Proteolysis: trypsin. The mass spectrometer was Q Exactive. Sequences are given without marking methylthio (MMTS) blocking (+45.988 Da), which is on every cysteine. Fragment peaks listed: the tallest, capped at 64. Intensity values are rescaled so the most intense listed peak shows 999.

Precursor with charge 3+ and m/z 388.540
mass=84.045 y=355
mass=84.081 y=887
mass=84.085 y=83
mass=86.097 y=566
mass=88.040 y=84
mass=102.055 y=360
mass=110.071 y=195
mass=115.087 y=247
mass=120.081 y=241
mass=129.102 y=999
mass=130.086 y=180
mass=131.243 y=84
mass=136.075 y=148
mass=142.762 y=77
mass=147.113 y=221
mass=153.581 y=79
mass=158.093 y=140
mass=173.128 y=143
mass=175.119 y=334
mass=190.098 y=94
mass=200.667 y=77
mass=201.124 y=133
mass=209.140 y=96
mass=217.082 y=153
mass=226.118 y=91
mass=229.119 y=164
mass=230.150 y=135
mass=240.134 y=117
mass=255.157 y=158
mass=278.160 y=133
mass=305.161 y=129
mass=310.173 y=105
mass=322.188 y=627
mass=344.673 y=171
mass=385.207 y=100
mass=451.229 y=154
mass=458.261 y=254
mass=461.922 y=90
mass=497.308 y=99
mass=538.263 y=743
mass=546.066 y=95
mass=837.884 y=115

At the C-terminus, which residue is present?
Arginine (R).

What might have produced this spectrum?
TKVEPASEFR
Match confidence: 99%

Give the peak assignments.
84.045 [immonium E-H2O] | 84.081 [immonium K-NH3] | 102.055 [immonium E] | 120.081 [immonium F] | 158.093 [y1-NH3] | 175.119 [y1] | 226.118 [y3²⁺] | 230.150 [b2] | 278.160 [b5²⁺] | 305.161 [y2-NH3] | 322.188 [y2] | 344.673 [y6-H2O²⁺] | 451.229 [y3] | 458.261 [b4] | 538.263 [y4]

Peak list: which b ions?
b2, b4 and b5.

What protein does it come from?
Transferrin (LOC103507786, A0A3Q0IQ04), residues 109 to 118.

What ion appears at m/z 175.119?
m/z 175.119: y1, the last residue (R), charge 1+.

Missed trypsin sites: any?
1 found, after K2.